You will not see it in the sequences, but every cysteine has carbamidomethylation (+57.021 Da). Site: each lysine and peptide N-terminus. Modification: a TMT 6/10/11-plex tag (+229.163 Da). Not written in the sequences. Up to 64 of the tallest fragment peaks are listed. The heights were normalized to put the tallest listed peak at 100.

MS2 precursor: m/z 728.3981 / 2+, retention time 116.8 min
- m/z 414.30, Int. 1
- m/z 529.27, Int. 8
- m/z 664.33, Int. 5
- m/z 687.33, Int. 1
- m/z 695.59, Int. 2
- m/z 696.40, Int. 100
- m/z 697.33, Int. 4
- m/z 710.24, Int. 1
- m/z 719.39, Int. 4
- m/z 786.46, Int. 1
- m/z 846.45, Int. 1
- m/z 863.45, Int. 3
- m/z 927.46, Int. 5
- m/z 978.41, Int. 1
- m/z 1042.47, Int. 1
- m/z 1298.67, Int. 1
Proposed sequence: AIDQEM(+15.99)FK (high, 90%)
Theoretical neutral mass: 1454.7845 Da
Explained intensity: 14%
Cleavages seen: 3 of 7
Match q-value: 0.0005
From protein: Glycine N-acyltransferase-like protein (Glyatl1, B1H250)
Position in protein: 162-169
Organism: Rattus norvegicus
Measured neutral mass: 1454.782 Da
Residues whose order the peaks leave open: A1-I2, Q4-E5, M6-K8
Peak annotations: 927.46 y5, 414.30 b2, 529.27 b3, 786.46 b5, 719.39 prec-18(2+)

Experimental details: Biological source: Rattus norvegicus. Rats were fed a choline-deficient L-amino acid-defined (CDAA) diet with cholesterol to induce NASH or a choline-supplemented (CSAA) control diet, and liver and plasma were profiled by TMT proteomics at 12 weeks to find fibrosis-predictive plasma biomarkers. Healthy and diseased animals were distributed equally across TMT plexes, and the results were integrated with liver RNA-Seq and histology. Sample conditions: strain: Han Wistar (RjHan:WI); time: 12 weeks on diet; diet: CDAA and CSAA animals mixed in one TMT plex. Protein cleavage by trypsin. Instrument = Orbitrap Fusion Lumos; fragmentation = CID. Fragment m/z values are accurate only to about 0.5.